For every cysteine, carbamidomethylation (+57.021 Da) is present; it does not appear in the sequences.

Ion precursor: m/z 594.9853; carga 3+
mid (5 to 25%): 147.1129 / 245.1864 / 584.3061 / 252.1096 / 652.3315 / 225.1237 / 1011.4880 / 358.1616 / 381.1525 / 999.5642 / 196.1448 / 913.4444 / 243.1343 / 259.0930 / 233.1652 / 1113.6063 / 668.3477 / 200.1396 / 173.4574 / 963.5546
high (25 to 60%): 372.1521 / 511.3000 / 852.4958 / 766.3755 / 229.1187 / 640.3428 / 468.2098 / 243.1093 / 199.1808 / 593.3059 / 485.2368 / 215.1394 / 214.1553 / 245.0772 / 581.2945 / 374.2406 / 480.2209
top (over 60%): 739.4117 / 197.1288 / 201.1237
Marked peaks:
m/z 147.1129: y1
m/z 374.2406: y3
m/z 511.3000: y4
m/z 640.3428: y5
m/z 739.4117: y6
m/z 852.4958: y7
m/z 999.5642: y8
m/z 1113.6063: y9
m/z 225.1237: b2-NH3
m/z 468.2098: b4-H2O
m/z 581.2945: b5-H2O
m/z 652.3315: b6-H2O
m/z 766.3755: b7-H2O
m/z 913.4444: b8-H2O
m/z 214.1553: a2
m/z 201.1237: DL-CO internal
m/z 215.1394: IE-CO internal
m/z 229.1187: DL internal
m/z 243.1343: IE internal
m/z 245.0772: ED internal
m/z 252.1096: HN internal
m/z 358.1616: IED internal
m/z 381.1525: EHN internal
m/z 480.2209: VEHN internal
Putative peptide: QIEDLANFIVEHNIK [0.99]
Theoretical neutral mass: 1781.9312 Da | Intensity explained: 63% | Backbone bonds with an ion: 8 of 14 | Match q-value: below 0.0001 | Source protein: ABC transporter, substrate-binding protein (troA, D5RAS6) | Residues: 234-248 | Organism: Fusobacterium nucleatum | Precursor neutral mass: 1781.934 Da | Order not shown by the fragments: Q1-A6, N13-I14

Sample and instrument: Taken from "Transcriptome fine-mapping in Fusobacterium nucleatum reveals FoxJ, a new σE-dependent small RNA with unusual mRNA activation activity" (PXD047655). The analysed material came from Fusobacterium nucleatum subsp. nucleatum ATCC 23726. The sample: strain: ATCC 23726; material: cells; genome: NZ_CP028109.1. The proteins were cleaved with trypsin. These are HCD spectra acquired on Orbitrap Fusion.